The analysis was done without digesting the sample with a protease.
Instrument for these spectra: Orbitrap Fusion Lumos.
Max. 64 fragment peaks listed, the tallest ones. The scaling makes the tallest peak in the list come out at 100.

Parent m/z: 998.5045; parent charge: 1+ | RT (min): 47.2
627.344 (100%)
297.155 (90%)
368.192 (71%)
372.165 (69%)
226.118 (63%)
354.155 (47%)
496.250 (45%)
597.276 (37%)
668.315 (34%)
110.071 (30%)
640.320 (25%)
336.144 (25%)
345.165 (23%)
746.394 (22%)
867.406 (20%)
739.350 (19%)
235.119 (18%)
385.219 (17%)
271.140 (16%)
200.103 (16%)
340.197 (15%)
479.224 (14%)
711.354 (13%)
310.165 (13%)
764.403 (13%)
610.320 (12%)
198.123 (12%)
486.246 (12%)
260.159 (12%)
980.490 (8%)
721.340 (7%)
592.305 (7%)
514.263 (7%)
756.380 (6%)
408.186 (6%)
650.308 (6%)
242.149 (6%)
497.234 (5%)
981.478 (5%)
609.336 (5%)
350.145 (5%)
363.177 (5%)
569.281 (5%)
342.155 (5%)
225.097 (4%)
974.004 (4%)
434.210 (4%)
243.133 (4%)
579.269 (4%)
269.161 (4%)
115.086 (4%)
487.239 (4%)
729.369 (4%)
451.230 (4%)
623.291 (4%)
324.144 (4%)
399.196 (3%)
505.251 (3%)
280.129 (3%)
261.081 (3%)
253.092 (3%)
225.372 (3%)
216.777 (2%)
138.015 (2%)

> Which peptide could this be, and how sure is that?
FSHPQAAQL
Assignment confidence: 99%
Also possible: none found

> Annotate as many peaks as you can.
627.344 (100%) y6
297.155 (90%) int(PQA)
368.192 (71%) int(PQAA)
372.165 (69%) b3
226.118 (63%) n/a
354.155 (47%) n/a
496.250 (45%) int(PQAAQ)
597.276 (37%) b5
668.315 (34%) b6
110.071 (30%) H immonium
640.320 (25%) a6
336.144 (25%) n/a
345.165 (23%) n/a
746.394 (22%) n/a
867.406 (20%) b8
739.350 (19%) b7
235.119 (18%) n/a
385.219 (17%) n/a
271.140 (16%) int(QAA)
200.103 (16%) n/a
340.197 (15%) n/a
479.224 (14%) n/a
711.354 (13%) a7
310.165 (13%) n/a
764.403 (13%) y7
610.320 (12%) y6-NH3
198.123 (12%) n/a
486.246 (12%) n/a
260.159 (12%) y2
980.490 (8%) prec-H2O
721.340 (7%) b7-H2O
592.305 (7%) n/a
514.263 (7%) n/a
756.380 (6%) n/a
408.186 (6%) n/a
650.308 (6%) b6-H2O
242.149 (6%) y2-H2O
497.234 (5%) n/a
981.478 (5%) prec-NH3
609.336 (5%) n/a
350.145 (5%) n/a
363.177 (5%) int(HPQ)
569.281 (5%) a5
342.155 (5%) n/a
225.097 (4%) n/a
974.004 (4%) n/a
434.210 (4%) int(HPQA)
243.133 (4%) n/a
579.269 (4%) b5-H2O
269.161 (4%) n/a
115.086 (4%) n/a
487.239 (4%) n/a
729.369 (4%) n/a
451.230 (4%) n/a
623.291 (4%) n/a
324.144 (4%) n/a
399.196 (3%) int(QAAQ)
505.251 (3%) n/a
280.129 (3%) n/a
261.081 (3%) n/a
253.092 (3%) n/a
225.372 (3%) n/a
216.777 (2%) n/a
138.015 (2%) n/a

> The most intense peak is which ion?
That peak, m/z 627.344, is y6: the last 6 residues (PQAAQL), charge 1+.

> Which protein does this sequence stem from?
Transcription factor Spi-B (SPIB, Q01892), residues 68 to 76.